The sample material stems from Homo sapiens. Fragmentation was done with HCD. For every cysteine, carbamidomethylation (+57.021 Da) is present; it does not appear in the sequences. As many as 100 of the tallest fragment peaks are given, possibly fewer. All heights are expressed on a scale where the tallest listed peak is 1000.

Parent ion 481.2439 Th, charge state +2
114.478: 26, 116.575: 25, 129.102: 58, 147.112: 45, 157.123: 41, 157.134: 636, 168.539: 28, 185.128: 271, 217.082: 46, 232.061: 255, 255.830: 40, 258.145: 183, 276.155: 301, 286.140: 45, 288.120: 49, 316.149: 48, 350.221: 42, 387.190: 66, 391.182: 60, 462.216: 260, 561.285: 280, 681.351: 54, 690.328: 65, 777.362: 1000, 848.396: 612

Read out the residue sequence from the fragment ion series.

Precursor: m/z 481.2439; charge: 2+; neutral mass: 960.473 Da.

Here is the y series, read from the C-terminus and starting from water plus a proton (19.018):
y1 147.112: +128.094 = K
y2 276.155: +129.043 = E
y3 391.182: +115.027 = D
y4 462.216: +71.034 = A
y5 561.285: +99.069 = V
y6 690.328: +129.043 = E
y7 777.362: +87.034 = S
y8 848.396: +71.034 = A
Going from the last y ion to the whole peptide (MH+): 113.08 = L/I

Match: IASEVADEK, calculated mass 960.476 Da. The steps do not tell L from I, so the letters chosen there are not shown by the ladders.

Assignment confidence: 0.99
What each peak is:
ion	m/z
y1-H2O	129.102
y1	147.112
a2	157.134
b2	185.128
internal-SE	217.082
y2-H2O	258.145
y2	276.155
internal-VAD	286.140
internal-ASE	288.120
internal-SEV	316.149
y3	391.182
y4	462.216
y5	561.285
y6	690.328
y7	777.362
y8	848.396